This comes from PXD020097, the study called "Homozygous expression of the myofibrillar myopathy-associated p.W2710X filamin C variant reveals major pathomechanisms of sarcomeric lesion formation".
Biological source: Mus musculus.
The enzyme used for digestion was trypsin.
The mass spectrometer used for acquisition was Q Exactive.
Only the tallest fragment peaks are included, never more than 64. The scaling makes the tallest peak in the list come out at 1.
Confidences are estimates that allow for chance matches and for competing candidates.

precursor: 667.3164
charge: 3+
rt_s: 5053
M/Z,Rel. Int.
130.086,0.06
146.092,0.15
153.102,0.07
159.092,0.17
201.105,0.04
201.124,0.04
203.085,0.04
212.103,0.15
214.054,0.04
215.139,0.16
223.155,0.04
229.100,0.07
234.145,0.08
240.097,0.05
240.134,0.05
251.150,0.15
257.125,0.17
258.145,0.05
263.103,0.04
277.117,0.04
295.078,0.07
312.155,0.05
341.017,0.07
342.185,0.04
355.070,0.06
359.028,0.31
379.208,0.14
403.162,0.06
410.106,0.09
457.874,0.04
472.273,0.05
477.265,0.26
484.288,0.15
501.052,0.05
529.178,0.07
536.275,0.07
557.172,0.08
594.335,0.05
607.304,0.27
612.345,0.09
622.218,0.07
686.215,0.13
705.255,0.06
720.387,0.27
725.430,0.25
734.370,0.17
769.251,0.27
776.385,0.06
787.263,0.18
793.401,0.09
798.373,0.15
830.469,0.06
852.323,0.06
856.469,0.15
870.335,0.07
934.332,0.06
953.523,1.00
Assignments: 130.086 -> y(1)-NH3, 201.105 -> internal PM-CO, 201.124 -> internal IS, 223.155 -> internal HI-CO, 229.100 -> internal PM, 234.145 -> y(2), 251.150 -> internal HI, 263.103 -> internal DF, 277.117 -> internal FE, 295.078 -> b(2), 342.185 -> internal LPM, 379.208 -> internal LQH, 410.106 -> b(3), 477.265 -> y(8) 2+, 484.288 -> y(4), 529.178 -> a(4), 557.172 -> b(4), 594.335 -> y(5)-H2O, 607.304 -> internal PMLQH, 612.345 -> y(5), 622.218 -> b(5)-CH4SO, 686.215 -> b(5), 720.387 -> internal PMLQHI, 725.430 -> y(6), 769.251 -> b(6)-H2O, 787.263 -> b(6), 856.469 -> y(7), 870.335 -> b(7)-CH4SO, 934.332 -> b(7), 953.523 -> y(8)
Hits:
  M[Oxidation]M[Oxidation]DFETFLPMLQHISK, almost certain
Formula: C89H138N20O26S3; Explained intensity: 63%; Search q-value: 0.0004; Source protein: Myosin light chain 3 (Myl3, P09542); Protein positions: 117-132; Order not shown by the fragments: H13-I14, S15-K16